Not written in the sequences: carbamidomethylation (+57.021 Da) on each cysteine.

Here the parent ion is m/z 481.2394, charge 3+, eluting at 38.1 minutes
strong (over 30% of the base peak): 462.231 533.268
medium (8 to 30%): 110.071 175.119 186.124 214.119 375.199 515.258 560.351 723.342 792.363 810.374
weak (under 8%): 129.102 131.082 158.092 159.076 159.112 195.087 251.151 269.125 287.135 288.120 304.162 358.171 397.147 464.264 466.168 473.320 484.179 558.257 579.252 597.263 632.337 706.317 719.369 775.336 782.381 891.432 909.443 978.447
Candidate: NVIHGSDSVASAER [firm]
Molecular formula: C58H96N20O23
Monoisotopic mass: 1440.6957 Da
Mass error: +0.5 ppm
Explained intensity: 89%
Order not fixed by the main ion series: N1-V2, G5-D7
Peak assignments:
y5 533.268
y4 462.231
b8 810.374
b8-H2O 792.363
y1 175.119
a2 186.124
y3 375.199
imm. H 110.071
b7 723.342
y5-H2O 515.258
b2 214.119
b4 464.264
internal AS 159.076
y10 978.447
y2 304.162
b9-H2O 891.432
internal AS-CO 131.082
y11++ 558.257
internal IH 251.151
internal HGSD 397.147
y6 632.337
b7-NH3 706.317
y2-NH3 287.135
internal SAE 288.120
b9 909.443
y7 719.369
y1-NH3 158.092
a8 782.381
internal HG 195.087
y3-NH3 358.171

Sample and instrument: Digestion enzyme: trypsin. Instrument: Orbitrap Exploris 480; fragmentation: HCD.